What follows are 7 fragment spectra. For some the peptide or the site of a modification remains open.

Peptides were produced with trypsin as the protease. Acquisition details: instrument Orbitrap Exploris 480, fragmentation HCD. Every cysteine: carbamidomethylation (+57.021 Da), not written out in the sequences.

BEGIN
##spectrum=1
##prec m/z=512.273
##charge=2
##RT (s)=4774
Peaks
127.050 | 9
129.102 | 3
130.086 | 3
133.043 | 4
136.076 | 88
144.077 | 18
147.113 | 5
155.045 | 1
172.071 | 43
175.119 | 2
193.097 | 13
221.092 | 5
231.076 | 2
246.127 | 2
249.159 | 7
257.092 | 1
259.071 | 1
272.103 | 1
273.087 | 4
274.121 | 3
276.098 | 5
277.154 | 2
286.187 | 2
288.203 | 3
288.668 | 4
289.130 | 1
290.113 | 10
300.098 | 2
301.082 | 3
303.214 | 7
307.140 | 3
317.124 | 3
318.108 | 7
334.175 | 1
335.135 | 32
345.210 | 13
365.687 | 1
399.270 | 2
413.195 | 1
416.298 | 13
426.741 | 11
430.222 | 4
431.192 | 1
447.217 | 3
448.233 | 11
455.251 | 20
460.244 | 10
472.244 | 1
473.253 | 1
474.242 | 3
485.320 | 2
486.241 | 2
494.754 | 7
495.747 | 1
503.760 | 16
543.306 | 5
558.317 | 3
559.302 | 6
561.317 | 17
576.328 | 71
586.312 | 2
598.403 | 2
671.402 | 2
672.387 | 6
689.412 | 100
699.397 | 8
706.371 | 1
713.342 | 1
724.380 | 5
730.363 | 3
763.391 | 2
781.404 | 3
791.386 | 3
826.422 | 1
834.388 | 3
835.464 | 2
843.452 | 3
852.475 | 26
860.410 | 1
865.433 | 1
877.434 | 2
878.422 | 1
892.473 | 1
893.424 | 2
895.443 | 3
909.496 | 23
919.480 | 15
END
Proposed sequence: NGYLCLRK
Confidence: almost certain
Ion assignments: {"y1 +K": 147.11, "y2 +R": 303.21, "y3 +L": 416.30, "y4 +C": 576.33, "y4^2+": 288.67, "y5 +L": 689.41, "y5^2+": 345.21, "y6 +Y": 852.48, "y6^2+": 426.74, "y7 +G": 909.50, "y7^2+": 455.25, "b2 +NG": 172.07, "b3 +Y": 335.14, "b7": 877.43, "y1-H2O": 129.10, "y1-NH3": 130.09, "y2-NH3": 286.19, "y3-NH3": 399.27, "y4-H2O": 558.32, "y4-NH3": 559.30, "y5-NH3": 672.39, "y7-NH3": 892.47, "b2-NH3": 155.05, "b3-H2O": 317.12, "b3-NH3": 318.11, "b4-NH3": 431.19, "b7-NH3": 860.41, "a2": 144.08, "a3": 307.14, "precursor-NH3^2+": 503.76, "internal GY-CO": 193.10, "internal GY": 221.09, "internal LC-CO": 246.13, "internal YL-CO": 249.16, "internal LC": 274.12, "internal YL": 277.15, "internal GYL": 334.18, "internal CLR": 430.22, "internal LCLR": 543.31, "immonium C(cam)": 133.04, "immonium Y": 136.08}

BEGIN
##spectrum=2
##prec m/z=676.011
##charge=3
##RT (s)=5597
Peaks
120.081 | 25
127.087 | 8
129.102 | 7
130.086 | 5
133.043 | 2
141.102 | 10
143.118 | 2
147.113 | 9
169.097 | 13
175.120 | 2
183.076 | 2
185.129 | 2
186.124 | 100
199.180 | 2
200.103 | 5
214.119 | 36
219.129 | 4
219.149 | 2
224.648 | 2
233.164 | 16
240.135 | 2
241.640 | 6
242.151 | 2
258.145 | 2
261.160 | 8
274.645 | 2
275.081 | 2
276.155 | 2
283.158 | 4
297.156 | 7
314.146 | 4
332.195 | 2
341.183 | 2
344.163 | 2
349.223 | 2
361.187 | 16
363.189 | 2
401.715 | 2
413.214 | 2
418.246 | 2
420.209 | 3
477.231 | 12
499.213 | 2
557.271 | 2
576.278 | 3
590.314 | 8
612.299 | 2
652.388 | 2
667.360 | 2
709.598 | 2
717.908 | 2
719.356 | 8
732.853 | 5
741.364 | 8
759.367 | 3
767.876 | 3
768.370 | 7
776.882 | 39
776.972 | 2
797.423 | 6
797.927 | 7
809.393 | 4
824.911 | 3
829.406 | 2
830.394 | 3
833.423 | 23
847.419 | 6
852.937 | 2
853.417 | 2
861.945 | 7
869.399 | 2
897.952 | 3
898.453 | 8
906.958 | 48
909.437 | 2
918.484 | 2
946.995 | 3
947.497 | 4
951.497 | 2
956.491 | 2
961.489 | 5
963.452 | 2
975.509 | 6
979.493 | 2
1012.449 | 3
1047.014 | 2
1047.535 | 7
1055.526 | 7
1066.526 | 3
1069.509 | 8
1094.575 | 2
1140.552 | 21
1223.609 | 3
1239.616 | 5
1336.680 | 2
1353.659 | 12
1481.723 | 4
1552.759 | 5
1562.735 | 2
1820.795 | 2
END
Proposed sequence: none found

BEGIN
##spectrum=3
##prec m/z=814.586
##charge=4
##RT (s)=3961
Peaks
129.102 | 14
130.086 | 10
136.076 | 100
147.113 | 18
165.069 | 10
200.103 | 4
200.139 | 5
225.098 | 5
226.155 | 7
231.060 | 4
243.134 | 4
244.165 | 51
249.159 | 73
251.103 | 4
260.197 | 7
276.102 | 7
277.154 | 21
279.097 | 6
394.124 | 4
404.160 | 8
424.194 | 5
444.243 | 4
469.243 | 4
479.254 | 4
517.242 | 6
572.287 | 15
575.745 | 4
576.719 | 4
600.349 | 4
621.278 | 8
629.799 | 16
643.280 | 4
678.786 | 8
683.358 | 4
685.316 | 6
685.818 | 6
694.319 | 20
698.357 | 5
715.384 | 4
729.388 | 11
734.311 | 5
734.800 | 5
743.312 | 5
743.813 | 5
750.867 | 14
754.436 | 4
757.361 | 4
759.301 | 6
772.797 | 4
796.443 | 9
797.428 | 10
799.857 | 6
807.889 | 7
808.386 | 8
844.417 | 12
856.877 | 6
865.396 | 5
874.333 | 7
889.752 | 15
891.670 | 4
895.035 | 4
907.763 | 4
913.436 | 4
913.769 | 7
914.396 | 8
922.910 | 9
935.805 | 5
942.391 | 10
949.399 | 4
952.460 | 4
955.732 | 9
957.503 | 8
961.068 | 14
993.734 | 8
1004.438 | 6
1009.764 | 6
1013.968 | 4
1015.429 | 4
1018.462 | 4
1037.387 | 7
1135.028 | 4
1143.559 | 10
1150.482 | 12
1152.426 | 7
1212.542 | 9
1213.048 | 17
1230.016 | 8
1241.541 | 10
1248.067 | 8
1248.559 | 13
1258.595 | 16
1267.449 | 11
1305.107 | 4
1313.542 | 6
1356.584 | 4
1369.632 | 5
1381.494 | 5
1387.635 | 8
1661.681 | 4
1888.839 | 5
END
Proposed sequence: LYAQSHGYDDYDDNLEDGEIDERDS(ph)LK
Confidence: highly likely
Ion assignments: {"y1 +K": 147.11, "y2 +L": 260.20, "y7": 942.39, "y10 +GEI": 1241.54, "y10^2+": 621.28, "y11 +D": 1356.58, "y11^2+": 678.79, "y12^2+ +E": 743.31, "y13^2+ +L": 799.86, "y14^2+ +N": 856.88, "y15^2+ +D": 914.40, "y25^3+": 993.73, "b2 +LY": 277.15, "b7": 757.36, "b10 +YDD": 1150.48, "b10^2+": 575.75, "b11 +Y": 1313.54, "y1-H2O": 129.10, "y1-NH3": 130.09, "y4-H3PO4": 444.24, "y5-H3PO4": 600.35, "y6-H3PO4": 729.39, "y7-H3PO4": 844.42, "y8-H3PO4": 957.50, "y8-H3PO4^2+": 479.25, "y10-H3PO4": 1143.56, "y10-H3PO4^2+": 572.29, "y11-H3PO4": 1258.60, "y11-H3PO4^2+": 629.80, "y12-H3PO4": 1387.64, "y12-H3PO4^2+": 694.32, "y12-H2O^2+": 734.31, "y12-NH3^2+": 734.80, "y13-H3PO4^2+": 750.87, "y14-H3PO4^2+": 807.89, "y15-H3PO4^2+": 865.40, "y16-H3PO4^2+": 922.91, "y17-H3PO4^2+": 1004.44, "a2": 249.16, "internal AQ": 200.10, "internal SH": 225.10, "internal DD": 231.06, "internal LE": 243.13, "internal YD-CO": 251.10, "internal YD": 279.10, "internal YDD": 394.12, "internal AQSH": 424.19, "immonium Y": 136.08, "y12^2+ isotope": 743.81, "y14-H3PO4^2+ isotope": 808.39}

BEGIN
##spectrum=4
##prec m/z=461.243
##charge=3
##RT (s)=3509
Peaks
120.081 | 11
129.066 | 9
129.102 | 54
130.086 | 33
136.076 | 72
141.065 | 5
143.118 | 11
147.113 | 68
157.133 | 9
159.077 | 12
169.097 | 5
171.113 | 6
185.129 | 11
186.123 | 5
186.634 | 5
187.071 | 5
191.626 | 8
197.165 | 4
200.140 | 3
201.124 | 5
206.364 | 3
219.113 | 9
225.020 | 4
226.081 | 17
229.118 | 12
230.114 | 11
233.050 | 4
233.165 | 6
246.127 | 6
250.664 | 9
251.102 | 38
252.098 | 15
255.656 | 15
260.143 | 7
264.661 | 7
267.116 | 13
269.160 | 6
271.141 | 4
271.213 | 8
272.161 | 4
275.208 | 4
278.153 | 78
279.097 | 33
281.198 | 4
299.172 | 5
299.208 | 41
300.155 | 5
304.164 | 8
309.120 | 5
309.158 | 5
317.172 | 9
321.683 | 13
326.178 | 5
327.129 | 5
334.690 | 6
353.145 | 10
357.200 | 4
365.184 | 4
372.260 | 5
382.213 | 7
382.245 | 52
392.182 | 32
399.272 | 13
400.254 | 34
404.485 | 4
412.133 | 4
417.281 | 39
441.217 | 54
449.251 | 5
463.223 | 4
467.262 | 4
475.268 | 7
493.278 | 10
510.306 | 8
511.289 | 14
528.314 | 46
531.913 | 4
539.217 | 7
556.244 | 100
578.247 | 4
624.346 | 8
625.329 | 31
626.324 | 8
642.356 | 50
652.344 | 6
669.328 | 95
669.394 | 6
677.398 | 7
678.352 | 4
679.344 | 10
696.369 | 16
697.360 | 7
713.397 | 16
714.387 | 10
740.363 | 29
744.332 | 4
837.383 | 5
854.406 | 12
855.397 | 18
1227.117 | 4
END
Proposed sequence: KGITQNALDYMK
Confidence: almost certain
Ion assignments: {"y1 +K": 147.11, "y2 +M": 278.15, "y3 +Y": 441.22, "y4 +D": 556.24, "y5 +L": 669.33, "y6 +A": 740.36, "y7 +N": 854.41, "b2 +KG": 186.12, "b3 +I": 299.21, "b4 +T": 400.25, "b5 +Q": 528.31, "b5^2+": 264.66, "b6 +N": 642.36, "b6^2+": 321.68, "b7 +A": 713.40, "b7^2+": 357.20, "y1-H2O": 129.10, "y1-NH3": 130.09, "y2-H2O": 260.14, "y4-NH3": 539.22, "y7-NH3": 837.38, "b2-NH3": 169.10, "b3-H2O": 281.20, "b4-H2O": 382.25, "b4-H2O^2+": 191.63, "b5-H2O": 510.31, "b5-NH3": 511.29, "b5-H2O^2+": 255.66, "b6-H2O": 624.35, "b6-NH3": 625.33, "b7-NH3": 696.37, "a3": 271.21, "a4": 372.26, "internal GI-CO": 143.12, "internal AL-CO": 157.13, "internal GI": 171.11, "internal AL": 185.13, "internal LD-CO": 201.12, "internal LD": 229.12, "internal TQ": 230.11, "internal DY-CO": 251.10, "internal GIT": 272.16, "internal DY": 279.10, "internal NAL": 299.17, "internal ALD": 300.16, "internal LDY": 392.18, "immonium Y": 136.08}

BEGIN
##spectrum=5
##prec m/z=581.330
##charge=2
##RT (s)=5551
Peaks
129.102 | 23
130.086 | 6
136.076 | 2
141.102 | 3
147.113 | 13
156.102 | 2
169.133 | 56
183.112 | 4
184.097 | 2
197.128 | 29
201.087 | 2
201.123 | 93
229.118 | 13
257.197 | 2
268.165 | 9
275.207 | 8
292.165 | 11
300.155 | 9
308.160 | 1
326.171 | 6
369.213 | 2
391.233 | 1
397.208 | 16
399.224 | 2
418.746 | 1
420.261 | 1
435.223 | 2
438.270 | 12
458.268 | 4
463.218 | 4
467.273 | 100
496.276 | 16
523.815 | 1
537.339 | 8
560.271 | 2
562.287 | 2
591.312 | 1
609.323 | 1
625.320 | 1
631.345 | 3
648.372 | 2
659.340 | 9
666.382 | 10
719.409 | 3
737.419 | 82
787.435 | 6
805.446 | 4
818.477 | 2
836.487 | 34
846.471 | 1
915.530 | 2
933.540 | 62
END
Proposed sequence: DLPVAEVYKK
Confidence: almost certain
Ion assignments: {"y1 +K": 147.11, "y2 +K": 275.21, "y3 +Y": 438.27, "y4 +V": 537.34, "y5 +E": 666.38, "y6 +A": 737.42, "y6^2+": 369.21, "y7 +V": 836.49, "y7^2+": 418.75, "y8 +P": 933.54, "y8^2+": 467.27, "y9^2+ +L": 523.82, "b2 +DL": 229.12, "b3 +P": 326.17, "b5 +VA": 496.28, "b6 +E": 625.32, "y1-H2O": 129.10, "y1-NH3": 130.09, "y2-H2O": 257.20, "y3-H2O": 420.26, "y5-H2O": 648.37, "y6-H2O": 719.41, "y7-H2O": 818.48, "y8-H2O": 915.53, "y8-H2O^2+": 458.27, "b3-H2O": 308.16, "a2": 201.12, "internal PV-CO": 169.13, "internal PV": 197.13, "internal AE": 201.09, "internal PVA": 268.17, "internal YK": 292.17, "internal VAE": 300.16, "internal VYK": 391.23, "internal PVAE": 397.21, "internal VAEV": 399.22, "internal AEVY": 463.22, "internal PVAEVY": 659.34, "immonium Y": 136.08}

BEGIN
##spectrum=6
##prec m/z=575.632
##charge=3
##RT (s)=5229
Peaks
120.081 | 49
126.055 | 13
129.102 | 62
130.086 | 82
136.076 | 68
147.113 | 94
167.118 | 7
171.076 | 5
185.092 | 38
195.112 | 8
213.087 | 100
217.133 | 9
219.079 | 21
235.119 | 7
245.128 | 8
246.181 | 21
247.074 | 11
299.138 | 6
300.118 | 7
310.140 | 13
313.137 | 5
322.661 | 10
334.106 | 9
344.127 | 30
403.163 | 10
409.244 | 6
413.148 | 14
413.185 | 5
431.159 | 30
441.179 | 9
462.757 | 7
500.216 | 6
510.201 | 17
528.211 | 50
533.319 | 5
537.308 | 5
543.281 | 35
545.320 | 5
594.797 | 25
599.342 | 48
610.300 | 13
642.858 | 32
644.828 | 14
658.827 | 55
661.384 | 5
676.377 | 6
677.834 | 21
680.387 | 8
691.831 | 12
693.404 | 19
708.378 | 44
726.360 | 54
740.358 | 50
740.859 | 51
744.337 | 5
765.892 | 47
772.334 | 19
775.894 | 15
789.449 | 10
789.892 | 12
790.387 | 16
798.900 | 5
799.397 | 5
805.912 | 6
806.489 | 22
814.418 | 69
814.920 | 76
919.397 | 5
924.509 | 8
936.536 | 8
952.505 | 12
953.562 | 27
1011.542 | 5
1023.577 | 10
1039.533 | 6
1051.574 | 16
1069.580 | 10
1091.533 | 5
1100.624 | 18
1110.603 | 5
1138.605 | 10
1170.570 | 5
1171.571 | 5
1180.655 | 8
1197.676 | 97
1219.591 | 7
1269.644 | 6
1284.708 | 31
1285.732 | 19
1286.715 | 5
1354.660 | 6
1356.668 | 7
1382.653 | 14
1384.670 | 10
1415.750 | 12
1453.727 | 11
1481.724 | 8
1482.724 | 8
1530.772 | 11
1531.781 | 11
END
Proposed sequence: PPDMSPFFLRQYVK
Confidence: almost certain
Ion assignments: {"y1 +K": 147.11, "y2 +V": 246.18, "y3 +Y": 409.24, "y4 +Q": 537.31, "y5 +R": 693.40, "y6 +L": 806.49, "y7 +F": 953.56, "y8 +F": 1100.62, "y9 +P": 1197.68, "y9^2+": 599.34, "y10 +S": 1284.71, "y10^2+": 642.86, "y11 +M": 1415.75, "y11^2+": 708.38, "y12 +D": 1530.77, "y12^2+": 765.89, "y13^2+ +P": 814.42, "y13^3+": 543.28, "b2 +PP": 195.11, "b3 +D": 310.14, "b4 +M": 441.18, "b5 +S": 528.21, "b7 +PF": 772.33, "b8 +F": 919.40, "b10^2+ +LR": 594.80, "b11^2+ +Q": 658.83, "b12^2+ +Y": 740.36, "b13^2+ +V": 789.89, "y1-H2O": 129.10, "y1-NH3": 130.09, "y5-NH3": 676.38, "y7-NH3": 936.54, "y9-NH3": 1180.66, "y13-NH3^2+": 805.91, "b5-H2O": 510.20, "b10-H2O": 1170.57, "a2": 167.12, "a4": 413.19, "a5": 500.22, "a7": 744.34, "internal SP": 185.09, "internal PD": 213.09, "internal PF-CO": 217.13, "internal MS": 219.08, "internal PF": 245.13, "internal DM": 247.07, "internal DMS": 334.11, "internal PDM": 344.13, "internal PDMS": 431.16, "internal FLRQ": 545.32, "internal PFFLR": 661.38, "immonium F": 120.08, "immonium Y": 136.08, "b12^2+ isotope": 740.86, "b13^2+ isotope": 790.39, "y13^2+ isotope": 814.92, "b10-H2O isotope": 1171.57, "y12 isotope": 1531.78}

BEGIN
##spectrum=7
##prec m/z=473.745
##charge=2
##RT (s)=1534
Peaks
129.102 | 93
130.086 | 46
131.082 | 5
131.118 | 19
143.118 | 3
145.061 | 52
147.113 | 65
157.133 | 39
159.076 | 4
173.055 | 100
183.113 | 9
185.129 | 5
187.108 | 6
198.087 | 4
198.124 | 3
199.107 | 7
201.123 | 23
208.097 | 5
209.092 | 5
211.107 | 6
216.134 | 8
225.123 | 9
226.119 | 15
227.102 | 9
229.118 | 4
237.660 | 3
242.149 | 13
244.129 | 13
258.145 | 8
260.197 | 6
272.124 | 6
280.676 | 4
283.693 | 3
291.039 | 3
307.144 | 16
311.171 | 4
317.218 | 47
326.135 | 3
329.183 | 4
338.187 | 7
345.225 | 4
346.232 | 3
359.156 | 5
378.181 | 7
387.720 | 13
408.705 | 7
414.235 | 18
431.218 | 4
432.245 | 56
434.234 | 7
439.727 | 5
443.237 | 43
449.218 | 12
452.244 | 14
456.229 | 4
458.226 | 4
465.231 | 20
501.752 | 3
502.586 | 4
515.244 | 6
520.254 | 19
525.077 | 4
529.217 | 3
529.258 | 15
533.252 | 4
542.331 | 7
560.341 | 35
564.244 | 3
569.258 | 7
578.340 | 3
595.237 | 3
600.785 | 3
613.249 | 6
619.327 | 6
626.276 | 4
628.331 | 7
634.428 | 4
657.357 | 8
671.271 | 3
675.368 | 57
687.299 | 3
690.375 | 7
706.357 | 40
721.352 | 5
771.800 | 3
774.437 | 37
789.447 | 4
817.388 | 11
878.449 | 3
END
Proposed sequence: (carb)-EVDKDGLK
Confidence: highly likely
Ion assignments: {"y1 +K": 147.11, "y2 +L": 260.20, "y3 +G": 317.22, "y4 +D": 432.25, "y5 +K": 560.34, "y5^2+": 280.68, "y6 +D": 675.37, "y6^2+": 338.19, "y7 +V": 774.44, "y7^2+": 387.72, "b1 +(carb)-E": 173.06, "b2 +V": 272.12, "b4 +DK": 515.24, "b6 +DG": 687.30, "y1-H2O": 129.10, "y1-NH3": 130.09, "y4-H2O": 414.24, "y5-H2O": 542.33, "y6-H2O": 657.36, "y6-H2O^2+": 329.18, "b5-NH3": 613.25, "a1": 145.06, "a2": 244.13, "a3": 359.16, "precursor-NH3^2+": 465.23, "internal VDKD": 458.23}